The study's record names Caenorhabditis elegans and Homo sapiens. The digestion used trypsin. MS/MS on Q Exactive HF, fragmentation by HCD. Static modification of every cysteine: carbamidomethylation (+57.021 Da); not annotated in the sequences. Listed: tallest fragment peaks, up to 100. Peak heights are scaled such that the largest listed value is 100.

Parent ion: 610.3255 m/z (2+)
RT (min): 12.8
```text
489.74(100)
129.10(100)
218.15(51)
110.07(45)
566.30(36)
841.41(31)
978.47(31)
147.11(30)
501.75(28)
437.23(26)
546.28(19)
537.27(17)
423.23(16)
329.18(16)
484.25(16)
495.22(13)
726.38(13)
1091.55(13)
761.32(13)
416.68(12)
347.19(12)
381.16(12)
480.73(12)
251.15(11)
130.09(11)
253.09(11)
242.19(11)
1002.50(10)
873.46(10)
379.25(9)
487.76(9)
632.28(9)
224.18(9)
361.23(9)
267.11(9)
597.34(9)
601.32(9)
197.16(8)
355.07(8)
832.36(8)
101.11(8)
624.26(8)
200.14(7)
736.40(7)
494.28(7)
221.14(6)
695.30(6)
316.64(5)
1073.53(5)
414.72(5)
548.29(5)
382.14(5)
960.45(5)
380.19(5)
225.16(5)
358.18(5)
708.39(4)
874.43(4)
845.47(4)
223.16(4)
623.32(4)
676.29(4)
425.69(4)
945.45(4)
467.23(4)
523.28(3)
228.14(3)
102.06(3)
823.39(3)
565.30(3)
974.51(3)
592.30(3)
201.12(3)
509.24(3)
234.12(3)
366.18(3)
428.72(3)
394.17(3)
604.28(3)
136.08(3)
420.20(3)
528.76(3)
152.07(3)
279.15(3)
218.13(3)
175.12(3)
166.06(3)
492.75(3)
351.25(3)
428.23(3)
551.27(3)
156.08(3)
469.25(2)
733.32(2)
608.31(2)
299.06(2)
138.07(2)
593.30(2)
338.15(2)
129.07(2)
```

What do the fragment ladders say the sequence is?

The precursor ion (m/z 610.3255, charge 2+) has a neutral mass of 1218.636 Da.

The y series goes from the C-terminus, and its starting value is water plus a proton (19.018):
y1 147.11: +128.09 = K
y2 218.15: +71.04 = A
y3 347.19: +129.04 = E
y4 484.25: +137.06 = H
y5 597.34: +113.09 = L/I
y6 726.38: +129.04 = E
y7 841.41: +115.03 = D
y8 978.47: +137.06 = H
y9 1091.55: +113.08 = L/I
From the end of the y ladder to the whole peptide (MH+): 128.09 = K

From a start of one proton (1.007), the b ions read from the N-terminal end:
b2 242.19: +241.18 = a gap that could be K + L/I
b3 379.25: +137.06 = H
b4 494.28: +115.03 = D
b5 623.32: +129.04 = E
b6 736.40: +113.08 = L/I
b7 873.46: +137.06 = H
b8 1002.50: +129.04 = E
b9 1073.53: +71.03 = A
Final b -> MH+ less water: 128.10 = K

matched_peptide = KLHDELHEAK; calculated_mass = 1218.636 Da. The ladders do not distinguish L from I.

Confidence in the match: very high
Ions assigned: 101.11: a1, 102.06: imm(E), 110.07: imm(H), 129.10: y1-H2O, 130.09: y1-NH3, 147.11: y1, 200.14: y2-H2O, 201.12: y2-NH3, 218.15: y2, 223.16: int. LH-CO, 224.18: b2-H2O, 225.16: b2-NH3, 242.19: b2, 251.15: int. LH, 253.09: int. HD, 267.11: int. HE, 329.18: y3-H2O, 338.15: int. HEA, 347.19: y3, 351.25: a3, 361.23: b3-H2O, 379.25: b3, 380.19: int. ELH, 382.14: int. HDE, 428.23: b7-H2O++, 428.72: b7-NH3++, 437.23: b7++, 467.23: y4-NH3, 480.73: y8-H2O++, 484.25: y4, 489.74: y8++, 492.75: b8-H2O++, 494.28: b4, 495.22: int. LHDE, 501.75: b8++, 509.24: int. ELHE, 528.76: b9-NH3++, 537.27: b9++, 546.28: y9++, 597.34: y5, 601.32: precursor-H2O++, 623.32: b5, 726.38: y6, 736.40: b6, 823.39: y7-H2O, 841.41: y7, 845.47: a7, 873.46: b7, 960.45: y8-H2O, 974.51: a8, 978.47: y8, 1002.50: b8, 1073.53: b9, 1091.55: y9